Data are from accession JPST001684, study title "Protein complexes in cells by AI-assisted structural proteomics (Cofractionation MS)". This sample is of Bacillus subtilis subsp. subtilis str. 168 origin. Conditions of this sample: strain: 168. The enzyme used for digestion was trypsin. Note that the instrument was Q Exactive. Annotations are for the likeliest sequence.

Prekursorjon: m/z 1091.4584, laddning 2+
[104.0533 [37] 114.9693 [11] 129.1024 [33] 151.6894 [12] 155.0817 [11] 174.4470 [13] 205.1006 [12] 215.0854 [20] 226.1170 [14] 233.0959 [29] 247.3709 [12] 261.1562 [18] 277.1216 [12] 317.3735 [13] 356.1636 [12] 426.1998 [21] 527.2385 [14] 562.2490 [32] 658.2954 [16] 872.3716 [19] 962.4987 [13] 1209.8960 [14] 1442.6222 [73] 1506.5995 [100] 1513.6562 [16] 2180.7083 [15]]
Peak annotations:
y13	1506.5995
y13-CH4SO	1442.6222
immonium M	104.0533
a2	129.1024
y5	562.2490
int MT	233.0959
int MT-H2O	215.0854
y7	872.3716
y2	261.1562
b7-H2O	658.2954
y14-CH4SO	1513.6562
int APG	226.1170
int MT-CO	205.1006
int PG	155.0817
Top candidate: GVMTSEAPGFEGM[Oxidation]FYDDANK
Confidence in the match: 0.60
Neutral mass: 2180.902 Da